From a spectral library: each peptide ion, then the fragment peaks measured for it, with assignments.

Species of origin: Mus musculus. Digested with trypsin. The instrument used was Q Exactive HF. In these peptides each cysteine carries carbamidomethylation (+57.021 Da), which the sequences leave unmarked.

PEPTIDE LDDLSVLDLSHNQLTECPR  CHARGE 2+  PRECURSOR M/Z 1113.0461
(110.071 0.159) "imm H"
(115.566 0.083)
(126.055 0.283)
(136.076 0.490)
(138.055 0.149)
(175.119 0.137) "y1"
(183.113 0.116)
(204.087 0.160)
(242.114 0.086)
(272.172 0.295) "y2"
(282.181 0.162)
(303.967 0.151)
(344.144 0.572) "b3"
(373.207 0.105)
(389.185 0.099)
(397.208 0.171)
(413.165 0.109)
(429.235 0.122) "int LDLS"
(432.202 0.349) "y3"
(512.235 0.488)
(526.249 0.129) "b5-H2O"
(528.306 0.091)
(530.245 0.097)
(544.261 0.280) "b5"
(625.319 0.116) "b6-H2O"
(662.292 0.410) "y5"
(706.436 0.392)
(735.341 0.102) "y12(2+)"
(791.885 0.417) "y13(2+)"
(806.944 0.095)
(841.421 0.130) "y14(2+)"
(853.435 0.099) "b8-H2O"
(867.441 0.114)
(871.440 0.161) "b8"
(884.933 0.332) "y15(2+)"
(890.553 0.109)
(898.031 0.101)
(903.440 0.104) "y7"
(941.476 0.431) "y16(2+)"
(964.475 0.112)
(998.988 0.158) "y17(2+)"
(999.492 0.341) "y17(2+)+i"
(1017.473 0.550) "y8"
(1042.508 0.116)
(1095.533 0.148)
(1104.041 0.315) "parent-H2O(2+)"
(1104.532 0.618) "parent-NH3(2+)"
(1153.830 0.116)
(1154.531 0.633) "y9"
(1241.567 1.000) "y10"
(1354.650 0.623) "y11"
(1469.680 0.694) "y12"
(1582.757 0.645) "y13"
(1681.825 0.122) "y14"
(1769.855 0.116)
Confidence: confident

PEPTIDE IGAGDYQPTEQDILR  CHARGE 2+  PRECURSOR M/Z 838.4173
(101.071 0.027) "imm Q"
(120.081 0.024)
(129.066 0.029) "int GA"
(136.076 0.134) "imm Y"
(171.113 0.095) "b2"
(175.119 0.067) "y1"
(183.113 0.036)
(186.087 0.010) "int GAG"
(197.129 0.025)
(242.148 0.034) "b3"
(244.092 0.051) "int QD"
(253.093 0.022)
(288.203 0.044) "y2"
(292.129 0.084) "int YQ"
(299.172 0.023) "b4"
(301.114 0.118) "int GAGD"
(336.121 0.026) "int GDY"
(353.185 0.011)
(368.193 0.047)
(369.176 0.032)
(379.163 0.030)
(386.205 0.032) "a5"
(396.188 0.072) "b5-H2O"
(401.287 0.077) "y3"
(407.157 0.019) "int DYQ"
(412.142 0.032)
(414.198 0.098) "b5"
(419.156 0.017)
(436.185 0.024)
(446.169 0.011)
(447.259 0.026)
(464.176 0.077) "int GDYQ"
(486.263 0.031) "y8(2+)"
(516.314 0.030) "y4"
(525.237 0.023)
(531.257 0.022)
(532.243 0.024)
(535.217 0.023)
(541.286 0.022) "y9-H2O(2+)"
(549.266 0.041) "a6"
(559.253 0.020) "b6-H2O"
(575.212 0.015)
(577.261 0.042) "b6"
(592.239 0.044)
(594.295 0.032)
(644.369 0.066) "y5"
(660.301 0.011)
(677.323 0.031) "a7"
(687.312 0.022) "b7-H2O"
(688.301 0.024) "b7-NH3"
(705.318 0.061) "b7"
(773.419 0.033) "y6"
(874.463 0.053) "y7"
(953.515 0.039) "y8-H2O"
(954.495 0.031) "y8-NH3"
(971.515 1.000) "y8"
(1081.559 0.022) "y9-H2O"
(1082.551 0.113) "y9-NH3"
(1099.575 0.103) "y9"
(1101.572 0.011)
(1262.635 0.096) "y10"
(1264.613 0.018)
(1377.662 0.027) "y11"
(1434.666 0.029)
Confidence: confident